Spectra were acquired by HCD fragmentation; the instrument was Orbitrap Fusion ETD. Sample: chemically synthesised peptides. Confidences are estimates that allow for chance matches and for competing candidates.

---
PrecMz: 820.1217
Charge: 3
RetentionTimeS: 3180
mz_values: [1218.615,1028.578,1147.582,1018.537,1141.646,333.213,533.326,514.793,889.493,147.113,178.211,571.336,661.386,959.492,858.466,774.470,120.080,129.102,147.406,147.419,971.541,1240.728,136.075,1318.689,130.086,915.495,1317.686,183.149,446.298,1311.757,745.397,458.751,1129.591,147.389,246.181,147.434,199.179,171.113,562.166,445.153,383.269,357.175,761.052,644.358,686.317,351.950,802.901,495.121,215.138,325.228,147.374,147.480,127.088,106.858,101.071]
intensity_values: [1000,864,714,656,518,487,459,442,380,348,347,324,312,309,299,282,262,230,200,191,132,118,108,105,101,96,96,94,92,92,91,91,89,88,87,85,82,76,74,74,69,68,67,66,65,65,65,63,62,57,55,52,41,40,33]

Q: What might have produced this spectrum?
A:
1) VKQM(+15.99)IEIIGLVAEEDLQSLSVK	0.99

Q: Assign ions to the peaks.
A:
- 1218.615: y11
- 1028.578: b9
- 1147.582: y10
- 1018.537: y9
- 1141.646: b10
- 333.213: y3
- 533.326: y5
- 514.793: b9 2+
- 889.493: y8
- 147.113: y1
- 571.336: b10 2+
- 661.386: y6
- 858.466: b7
- 774.470: y7
- 129.102: y1-H2O
- 1240.728: b11
- 1318.689: y12 13C
- 130.086: y1-NH3
- 1317.686: y12
- 446.298: y4
- 1311.757: b12
- 745.397: b6
- 246.181: y2
- 171.113: int IG
- 445.153: int AEED
- 383.269: int IGLV
- 357.175: int DLQ
- 644.358: y6-NH3
- 215.138: y4-NH3 2+
- 101.071: imm(Q)

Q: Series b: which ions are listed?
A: b6, b7, b9, b10, b11 and b12.